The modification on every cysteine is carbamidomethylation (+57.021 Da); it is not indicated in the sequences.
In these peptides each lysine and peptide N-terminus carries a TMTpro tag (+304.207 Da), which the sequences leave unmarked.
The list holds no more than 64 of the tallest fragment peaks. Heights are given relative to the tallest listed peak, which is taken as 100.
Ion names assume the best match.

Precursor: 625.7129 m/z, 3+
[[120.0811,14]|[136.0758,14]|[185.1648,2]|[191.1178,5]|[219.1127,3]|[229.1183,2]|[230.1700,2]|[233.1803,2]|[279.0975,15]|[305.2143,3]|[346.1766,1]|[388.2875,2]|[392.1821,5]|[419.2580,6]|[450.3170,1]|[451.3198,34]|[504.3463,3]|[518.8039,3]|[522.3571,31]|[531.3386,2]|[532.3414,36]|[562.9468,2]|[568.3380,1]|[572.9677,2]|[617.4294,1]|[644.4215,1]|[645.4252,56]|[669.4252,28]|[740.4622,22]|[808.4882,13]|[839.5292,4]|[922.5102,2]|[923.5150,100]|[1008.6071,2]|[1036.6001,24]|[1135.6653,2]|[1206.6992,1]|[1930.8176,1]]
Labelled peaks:
| m/z | ion |
|---|---|
| 120.0811 | immonium F |
| 136.0758 | immonium Y |
| 191.1178 | internal AF-CO |
| 219.1127 | internal AF |
| 229.1183 | internal DL |
| 279.0975 | internal YD |
| 305.2143 | intact tag |
| 392.1821 | internal LYD |
| 419.2580 | b1 |
| 451.3198 | y1 |
| 504.3463 | a2 |
| 522.3571 | y2 |
| 532.3414 | b2 |
| 617.4294 | a3 |
| 645.4252 | b3 |
| 669.4252 | y3 |
| 740.4622 | y4 |
| 808.4882 | b4 |
| 839.5292 | y5 |
| 923.5150 | b5 |
| 1008.6071 | a6 |
| 1036.6001 | b6 |
| 1135.6653 | b7 |
| 1206.6992 | b8 |
Top candidate: NILYDLVAFAK [99%]
Modified residues: only the fixed ones | Elemental formula: C77[13C]14H145N15[15N]4O22 | Precursor mass error: +0.3 ppm | Bond coverage: 10 of 10 | Organism: Python bivittatus | Precursor neutral mass: 1874.117 Da

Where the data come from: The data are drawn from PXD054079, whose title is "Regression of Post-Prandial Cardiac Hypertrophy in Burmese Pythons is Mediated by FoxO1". Taxonomy: Python bivittatus. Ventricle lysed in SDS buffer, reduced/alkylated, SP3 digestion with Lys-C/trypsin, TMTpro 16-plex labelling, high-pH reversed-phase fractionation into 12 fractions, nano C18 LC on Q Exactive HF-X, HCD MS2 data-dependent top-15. Sample conditions: material: heart ventricle tissue; mixed: pooled feeding timepoints (TMT multiplex). The enzyme used for digestion was trypsin. These spectra were measured on Q Exactive HF-X. The peak lists were processed by MaxQuant, which moves fragments of known charge to their 1+ m/z.